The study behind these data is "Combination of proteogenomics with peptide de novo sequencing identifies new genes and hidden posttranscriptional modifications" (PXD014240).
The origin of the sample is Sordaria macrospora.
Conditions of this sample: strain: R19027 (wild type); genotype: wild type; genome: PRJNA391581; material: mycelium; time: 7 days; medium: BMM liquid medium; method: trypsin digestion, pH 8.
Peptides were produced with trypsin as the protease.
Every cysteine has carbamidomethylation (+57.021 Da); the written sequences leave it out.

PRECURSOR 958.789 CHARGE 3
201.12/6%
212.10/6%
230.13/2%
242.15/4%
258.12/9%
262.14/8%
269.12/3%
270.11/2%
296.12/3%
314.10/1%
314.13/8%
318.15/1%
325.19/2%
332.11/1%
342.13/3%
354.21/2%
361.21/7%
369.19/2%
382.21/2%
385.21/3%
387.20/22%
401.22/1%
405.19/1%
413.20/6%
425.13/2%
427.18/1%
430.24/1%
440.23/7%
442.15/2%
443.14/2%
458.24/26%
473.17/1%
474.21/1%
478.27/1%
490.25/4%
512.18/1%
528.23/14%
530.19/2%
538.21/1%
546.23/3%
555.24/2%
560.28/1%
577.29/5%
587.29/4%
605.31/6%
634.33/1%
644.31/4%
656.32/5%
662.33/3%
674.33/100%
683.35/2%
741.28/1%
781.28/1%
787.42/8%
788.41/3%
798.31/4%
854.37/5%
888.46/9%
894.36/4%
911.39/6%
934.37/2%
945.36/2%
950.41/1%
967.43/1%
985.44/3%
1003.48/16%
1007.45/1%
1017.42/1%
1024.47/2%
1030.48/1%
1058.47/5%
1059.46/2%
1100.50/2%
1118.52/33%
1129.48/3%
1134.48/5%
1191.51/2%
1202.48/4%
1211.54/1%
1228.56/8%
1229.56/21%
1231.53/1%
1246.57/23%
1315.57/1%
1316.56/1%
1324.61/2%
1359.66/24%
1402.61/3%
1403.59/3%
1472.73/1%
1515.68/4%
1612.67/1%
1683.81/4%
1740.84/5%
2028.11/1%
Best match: SIWAFGPDEMGPNILQDDTLPSEVDK
Confidence: secure
Other possibilities: -
Modified residues: none | Monoisotopic mass: 2873.3429 Da | Share of listed intensity explained: 83% | Source protein: Tr-type G domain-containing protein (SMACR_05788, A0A8S8ZHF0)
Marked peaks: b2 = 201.12; int PN = 212.10; int WA-CO = 230.13; int LQ = 242.15; int WA = 258.12; y2 = 262.14; int GPN = 269.12; int GPD = 270.11; int PSE-H2O = 296.12; int DDT-H2O = 314.10; int PSE = 314.13; int PNI = 325.19; int DDT = 332.11; int PDE = 342.13; y3 = 361.21; b3-H2O = 369.19; int GPNI = 382.21; y7-H2O++ = 385.21; b3 = 387.20; int WAF = 405.19; int PSEV = 413.20; a4 = 430.24; b4-H2O = 440.23; b4 = 458.24; int PDEM = 473.17; y4 = 490.25; int PSEVD = 528.23; int PDEMG = 530.19; b5-H2O = 587.29; b5 = 605.31; a6 = 634.33; b6-H2O = 644.31; y6-H2O = 656.32; b6 = 662.33; y6 = 674.33; y7 = 787.42; y8 = 888.46; b9-H2O = 985.44; y9 = 1003.48; y19++ = 1058.47; y10-H2O = 1100.50; y10 = 1118.52; b10 = 1134.48; b11 = 1191.51; y11-H2O = 1228.56; y11-NH3 = 1229.56; y11 = 1246.57; y12 = 1359.66; b13 = 1402.61; y13 = 1472.73; b14 = 1515.68; y16 = 1740.84